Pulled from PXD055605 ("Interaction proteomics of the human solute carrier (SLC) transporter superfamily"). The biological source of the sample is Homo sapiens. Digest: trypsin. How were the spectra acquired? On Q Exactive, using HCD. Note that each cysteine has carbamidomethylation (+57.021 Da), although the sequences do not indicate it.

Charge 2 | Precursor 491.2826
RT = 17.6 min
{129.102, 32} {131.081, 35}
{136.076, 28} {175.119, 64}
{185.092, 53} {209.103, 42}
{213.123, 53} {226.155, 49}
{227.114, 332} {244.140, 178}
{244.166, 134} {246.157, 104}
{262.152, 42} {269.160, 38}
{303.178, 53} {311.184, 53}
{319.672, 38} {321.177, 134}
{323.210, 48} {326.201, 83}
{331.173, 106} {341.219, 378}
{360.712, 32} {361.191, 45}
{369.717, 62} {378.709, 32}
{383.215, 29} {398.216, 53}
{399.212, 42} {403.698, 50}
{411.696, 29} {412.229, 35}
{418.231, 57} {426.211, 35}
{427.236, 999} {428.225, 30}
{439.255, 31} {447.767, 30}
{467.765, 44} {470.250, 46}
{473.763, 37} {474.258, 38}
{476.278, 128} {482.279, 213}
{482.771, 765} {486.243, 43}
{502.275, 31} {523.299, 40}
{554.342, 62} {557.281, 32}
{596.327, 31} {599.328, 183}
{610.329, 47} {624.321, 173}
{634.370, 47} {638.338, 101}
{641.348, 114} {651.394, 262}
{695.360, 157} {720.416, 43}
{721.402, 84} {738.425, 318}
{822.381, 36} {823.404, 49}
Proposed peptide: SRSPGRPPK (prob. 99%)
Chemical formula: C41H72N16O12 | Calculated monoisotopic mass: 980.5516 Da | Cleavages seen: 7 of 8 | Source protein: Delta(14)-sterol reductase LBR (LBR, Q14739) | Measured neutral mass: 980.551 Da
Ions assigned: p-NH3++ 482.771 | y3+ 341.219 | b2-NH3+ 227.114 | y7+ 738.425 | y6+ 651.394 | p-H2O++ 482.279 | b2+ 244.140 | b6-NH3+ 624.321 | y2+ 244.166 | b6++ 321.177 | b6+ 641.348 | b3+ 331.173 | y7-NH3+ 721.402 | y6++ 326.201 | y7++ 369.717 | y5+ 554.342 | b8++ 418.231 | a3+ 303.178 | PGR internal 311.184 | SP internal 185.092 | RSPG internal 398.216 | y2-H2O+ 226.155 | y3-H2O+ 323.210 | y6-NH3+ 634.370 | b7-NH3++ 361.191 | y7-H2O+ 720.416 | y5-NH3++ 269.160 | y7-H2O++ 360.712 | y1-H2O+ 129.102 | y8-NH3++ 439.255 | y8++ 447.767 | b4+ 428.225